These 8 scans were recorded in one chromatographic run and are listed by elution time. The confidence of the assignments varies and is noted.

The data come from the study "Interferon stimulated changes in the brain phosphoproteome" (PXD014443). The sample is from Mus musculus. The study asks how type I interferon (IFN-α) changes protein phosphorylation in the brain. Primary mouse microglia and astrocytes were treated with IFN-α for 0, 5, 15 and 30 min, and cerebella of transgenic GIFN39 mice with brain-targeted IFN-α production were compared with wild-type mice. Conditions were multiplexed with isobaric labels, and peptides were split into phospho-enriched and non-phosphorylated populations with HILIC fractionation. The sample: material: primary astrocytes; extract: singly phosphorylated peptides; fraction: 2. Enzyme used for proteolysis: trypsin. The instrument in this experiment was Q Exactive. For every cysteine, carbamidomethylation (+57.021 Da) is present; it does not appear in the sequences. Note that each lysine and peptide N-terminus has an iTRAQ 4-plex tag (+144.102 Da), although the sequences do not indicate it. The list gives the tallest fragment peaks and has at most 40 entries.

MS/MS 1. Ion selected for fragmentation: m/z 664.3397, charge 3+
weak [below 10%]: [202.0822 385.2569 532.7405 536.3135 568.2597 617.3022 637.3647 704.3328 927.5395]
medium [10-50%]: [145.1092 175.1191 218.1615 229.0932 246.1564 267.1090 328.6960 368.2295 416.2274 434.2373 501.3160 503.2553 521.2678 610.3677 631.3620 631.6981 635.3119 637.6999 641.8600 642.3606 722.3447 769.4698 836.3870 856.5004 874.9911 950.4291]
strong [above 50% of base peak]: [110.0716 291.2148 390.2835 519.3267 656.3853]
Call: TSTSNSNNNASLHEVK, very high
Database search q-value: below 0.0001
Neutral mass: 1989.997 Da
Residues whose order the peaks leave open: S2-T3
Fragment matches:
110.0716 → immonium H
145.1092 → intact tag
202.0822 → internal SN
218.1615 → a1
229.0932 → internal NN
246.1564 → b1
267.1090 → internal HE
291.2148 → y1
328.6960 → y4++
390.2835 → y2
416.2274 → b3-H2O
434.2373 → b3
501.3160 → y3-H2O
503.2553 → b4-H2O
519.3267 → y3
521.2678 → b4
617.3022 → b5-H2O
635.3119 → b5
656.3853 → y4
704.3328 → b6-H2O
722.3447 → b6
769.4698 → y5
836.3870 → b7
856.5004 → y6
927.5395 → y7
950.4291 → b8

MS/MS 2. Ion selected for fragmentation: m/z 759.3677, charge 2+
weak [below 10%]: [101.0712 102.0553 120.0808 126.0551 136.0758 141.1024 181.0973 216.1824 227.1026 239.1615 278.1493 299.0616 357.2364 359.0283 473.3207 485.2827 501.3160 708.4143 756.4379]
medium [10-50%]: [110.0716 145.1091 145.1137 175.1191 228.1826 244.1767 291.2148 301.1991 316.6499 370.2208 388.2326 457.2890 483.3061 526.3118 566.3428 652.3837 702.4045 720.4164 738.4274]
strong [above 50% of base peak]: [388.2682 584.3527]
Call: VGSLT(ph)PPSS(ph)PK, high
Neutral mass: 1516.721 Da
Residues whose order the peaks leave open: T5-S9
Fragment matches:
145.1091 → intact tag
216.1824 → a1
244.1767 → b1
291.2148 → y1
301.1991 → b2
370.2208 → b3-H2O
388.2326 → b3
388.2682 → y2
457.2890 → y3-H3PO4
473.3207 → a4
483.3061 → b4-H2O
501.3160 → b4
584.3527 → b5-H3PO4
738.4274 → y6-H3PO4

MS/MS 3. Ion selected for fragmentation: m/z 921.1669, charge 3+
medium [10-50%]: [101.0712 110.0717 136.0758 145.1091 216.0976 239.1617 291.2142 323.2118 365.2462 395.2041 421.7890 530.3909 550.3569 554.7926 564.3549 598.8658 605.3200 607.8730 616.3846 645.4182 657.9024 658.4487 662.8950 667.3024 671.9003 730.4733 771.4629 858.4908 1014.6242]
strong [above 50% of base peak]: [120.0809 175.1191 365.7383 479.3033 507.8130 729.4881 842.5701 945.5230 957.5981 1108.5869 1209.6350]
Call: LKQALNGLSQLTYSSGS(ph)PTKR, very high
Neutral mass: 2760.479 Da
Residues whose order the peaks leave open: L1-K2, N6-S17, P18-K20
Fragment matches:
101.0712 → immonium Q
136.0758 → immonium Y
145.1091 → intact tag
175.1191 → y1
216.0976 → internal SQ
323.2118 → y4++
365.2462 → b4++
421.7890 → b5++
530.3909 → b2
554.7926 → y9-H3PO4++
598.8658 → b9-NH3++
605.3200 → y10-H3PO4++
645.4182 → y4
658.4487 → b3
662.8950 → b10-NH3++
729.4881 → b4
771.4629 → y6-H3PO4
842.5701 → b5
858.4908 → y7-H3PO4
945.5230 → y8-H3PO4
1108.5869 → y9-H3PO4
1209.6350 → y10-H3PO4

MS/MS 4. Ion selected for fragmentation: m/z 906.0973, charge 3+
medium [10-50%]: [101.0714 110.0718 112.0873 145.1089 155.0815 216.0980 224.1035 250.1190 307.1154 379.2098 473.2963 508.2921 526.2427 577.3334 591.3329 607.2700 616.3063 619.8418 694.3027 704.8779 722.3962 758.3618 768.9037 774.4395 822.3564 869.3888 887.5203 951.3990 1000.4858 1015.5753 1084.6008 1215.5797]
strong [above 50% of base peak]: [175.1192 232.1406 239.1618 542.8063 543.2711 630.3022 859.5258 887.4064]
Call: TARPFGIQS(ph)PGTSQIEQSPMM(ox)GR, low; or TARPFGIQS(ph)PGTSQIEQSPM(ox)MGR, low
The site of the modification is ambiguous.
Neutral mass: 2715.270 Da
Fragment matches for the leading candidate:
101.0714 → immonium Q
112.0873 → immonium R-NH3
145.1089 → intact tag
155.0815 → internal PG
175.1192 → y1
216.0980 → internal SQ
232.1406 → y2
379.2098 → b6-NH3++
473.2963 → b3
508.2921 → b8++
542.8063 → b9-H3PO4++
543.2711 → y5-CH4SO
591.3329 → b10-H3PO4++
607.2700 → y5
619.8418 → b11-H3PO4++
630.3022 → y6-CH4SO
694.3027 → y6
758.3618 → y7-CH4SO
774.4395 → b6
822.3564 → y7
859.5258 → a7
887.4064 → y8-CH4SO
887.5203 → b7
951.3990 → y8
1000.4858 → y9-CH4SO
1015.5753 → b8
1084.6008 → b9-H3PO4
1215.5797 → y11-CH4SO

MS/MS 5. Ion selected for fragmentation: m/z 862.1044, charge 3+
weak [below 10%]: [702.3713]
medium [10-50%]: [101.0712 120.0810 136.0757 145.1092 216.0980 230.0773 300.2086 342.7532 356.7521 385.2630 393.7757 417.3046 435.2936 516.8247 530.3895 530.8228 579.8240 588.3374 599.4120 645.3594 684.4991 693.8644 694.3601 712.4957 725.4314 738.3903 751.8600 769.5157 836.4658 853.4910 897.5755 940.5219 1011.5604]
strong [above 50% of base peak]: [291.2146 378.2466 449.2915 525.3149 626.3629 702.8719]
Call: KLS(ph)IGQYDNDAASQVTFSK, very high
Neutral mass: 2583.291 Da
Residues whose order the peaks leave open: S3-D10
Fragment matches:
101.0712 → immonium Q
120.0810 → immonium F
136.0757 → immonium Y
145.1092 → intact tag
216.0980 → internal SQ
230.0773 → internal DN
291.2146 → y1
300.2086 → b3-H3PO4++
356.7521 → b4-H3PO4++
378.2466 → y2
385.2630 → b5-H3PO4++
417.3046 → b1
449.2915 → b6-H3PO4++
525.3149 → y3
530.3895 → b2
530.8228 → b7-H3PO4++
588.3374 → b8-H3PO4++
599.4120 → b3-H3PO4
626.3629 → y4
645.3594 → b9-H3PO4++
702.8719 → b10-H3PO4++
712.4957 → b4-H3PO4
725.4314 → y5
738.3903 → b11-H3PO4++
751.8600 → b10++
769.5157 → b5-H3PO4
836.4658 → y6-NH3
853.4910 → y6
897.5755 → b6-H3PO4
940.5219 → y7
1011.5604 → y8

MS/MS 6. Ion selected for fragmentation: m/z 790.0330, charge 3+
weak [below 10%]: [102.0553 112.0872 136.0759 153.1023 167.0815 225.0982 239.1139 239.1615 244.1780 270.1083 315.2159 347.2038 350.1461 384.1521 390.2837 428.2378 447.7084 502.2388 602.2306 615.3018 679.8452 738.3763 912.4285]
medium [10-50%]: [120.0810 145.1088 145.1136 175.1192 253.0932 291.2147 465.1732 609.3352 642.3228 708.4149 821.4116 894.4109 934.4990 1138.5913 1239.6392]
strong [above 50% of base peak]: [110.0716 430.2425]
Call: VADPDHDHTGFLT(ph)EYVATR, very high
Neutral mass: 2367.077 Da
Residues whose order the peaks leave open: P4-D5, H6-D7, H8-T13, Y15-V16, A17-T18
Fragment matches:
102.0553 → immonium E
110.0716 → immonium H
112.0872 → immonium R-NH3
120.0810 → immonium F
136.0759 → immonium Y
145.1088 → intact tag
175.1192 → y1
225.0982 → internal DH-CO
239.1139 → internal HT
244.1780 → b1
253.0932 → internal DH
315.2159 → b2
347.2038 → y3
350.1461 → internal PDH
430.2425 → b3
447.7084 → b7++
465.1732 → internal DPDH
602.2306 → internal PDHDH
609.3352 → y5
642.3228 → b5
738.3763 → y6
821.4116 → y7-H3PO4
894.4109 → b7
934.4990 → y8-H3PO4
1138.5913 → y10-H3PO4
1239.6392 → y11-H3PO4

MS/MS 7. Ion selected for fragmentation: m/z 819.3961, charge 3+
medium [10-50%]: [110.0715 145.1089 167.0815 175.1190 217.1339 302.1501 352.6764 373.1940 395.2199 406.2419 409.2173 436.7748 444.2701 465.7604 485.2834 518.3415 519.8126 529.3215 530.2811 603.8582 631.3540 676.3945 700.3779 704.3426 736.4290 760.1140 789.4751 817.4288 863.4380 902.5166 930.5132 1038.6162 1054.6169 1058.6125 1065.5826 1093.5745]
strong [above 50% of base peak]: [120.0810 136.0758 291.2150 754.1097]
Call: RNDSSILYPFGTYS(ph)PQDK, very high
Neutral mass: 2455.166 Da
Residues whose order the peaks leave open: R1-D3, P9-S14, P15-Q16
Fragment matches:
120.0810 → immonium F
136.0758 → immonium Y
145.1089 → intact tag
291.2150 → y1
302.1501 → internal PFG
352.6764 → b5++
406.2419 → y2
409.2173 → b6++
465.7604 → b7++
530.2811 → b3
631.3540 → y4
700.3779 → y5-H3PO4
704.3426 → b5
817.4288 → b6
863.4380 → y6-H3PO4
902.5166 → a7
930.5132 → b7
1065.5826 → a8
1093.5745 → b8

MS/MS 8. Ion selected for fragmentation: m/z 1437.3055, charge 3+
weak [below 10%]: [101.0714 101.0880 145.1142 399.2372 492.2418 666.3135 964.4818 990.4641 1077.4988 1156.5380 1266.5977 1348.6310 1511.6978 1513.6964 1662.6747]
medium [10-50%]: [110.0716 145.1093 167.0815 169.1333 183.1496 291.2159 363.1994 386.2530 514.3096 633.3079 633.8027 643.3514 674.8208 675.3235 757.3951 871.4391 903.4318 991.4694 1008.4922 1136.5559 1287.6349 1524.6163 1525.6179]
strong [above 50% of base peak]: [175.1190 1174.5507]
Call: LQQENNHQET(ph)YPLSVS(ph)PVENNHCLPSSPWQESTR, moderate; or LQQENNHQET(ph)YPLS(ph)VSPVENNHCLPSSPWQESTR, very low; or LQQENNHQETYPLS(ph)VS(ph)PVENNHCLPSSPWQESTR, very low
The site of the modification is ambiguous.
Neutral mass: 4308.895 Da
Fragment matches for the leading candidate:
101.0714 → immonium Q
110.0716 → immonium H
145.1093 → intact tag
175.1190 → y1
363.1994 → y3
386.2530 → b2
492.2418 → y4
514.3096 → b3
633.3079 → b9++
643.3514 → b4
674.8208 → b10-H3PO4++
675.3235 → b10-H3PO4++ iso1
757.3951 → b5
871.4391 → b6
903.4318 → y7
990.4641 → y8
991.4694 → b7-NH3
1008.4922 → b7
1077.4988 → y9
1136.5559 → b8
1156.5380 → y10-H2O
1174.5507 → y10
1287.6349 → y11
1348.6310 → b10-H3PO4
1511.6978 → b11-H3PO4